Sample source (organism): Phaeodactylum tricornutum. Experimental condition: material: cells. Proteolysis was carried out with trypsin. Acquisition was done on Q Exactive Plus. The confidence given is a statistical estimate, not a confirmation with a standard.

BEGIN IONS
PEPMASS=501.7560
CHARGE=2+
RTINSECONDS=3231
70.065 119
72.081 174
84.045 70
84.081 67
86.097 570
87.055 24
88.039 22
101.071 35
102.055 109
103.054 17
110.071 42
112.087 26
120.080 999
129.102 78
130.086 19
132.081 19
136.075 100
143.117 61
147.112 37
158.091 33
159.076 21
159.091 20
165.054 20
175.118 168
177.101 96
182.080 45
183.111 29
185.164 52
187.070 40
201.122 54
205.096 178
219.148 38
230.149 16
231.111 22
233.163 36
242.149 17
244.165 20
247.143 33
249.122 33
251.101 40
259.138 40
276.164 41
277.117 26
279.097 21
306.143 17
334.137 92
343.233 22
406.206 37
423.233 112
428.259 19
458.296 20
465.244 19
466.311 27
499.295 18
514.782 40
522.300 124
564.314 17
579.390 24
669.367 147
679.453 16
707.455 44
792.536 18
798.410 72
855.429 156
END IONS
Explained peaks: y1+ +R = 175.12, y2+ +T = 276.16, y3+ +F = 423.23, y4+ +V = 522.30, y5+ +F = 669.37, y6+ +E = 798.41, y7+ +G = 855.43, b2+ +FG = 205.10, b3+ +E = 334.14, y1-NH3+ = 158.09, y2-NH3+ = 259.14, y3-NH3+ = 406.21, a2+ = 177.10, a3+ = 306.14, internal GE-CO = 159.08, internal GE = 187.07, internal FV-CO = 219.15, internal FT-H2O = 231.11, internal FV = 247.14, internal FT = 249.12, internal EF = 277.12, immonium V = 72.08, immonium E-H2O = 84.05, immonium E = 102.06, immonium R-NH3 = 112.09, immonium F = 120.08
Match: FGEFVFTR, 99%
Calculated mass: 1001.4971 Da
Precursor mass error: +0.4 ppm
Share of listed intensity explained: 61%
Residues whose order the peaks leave open: none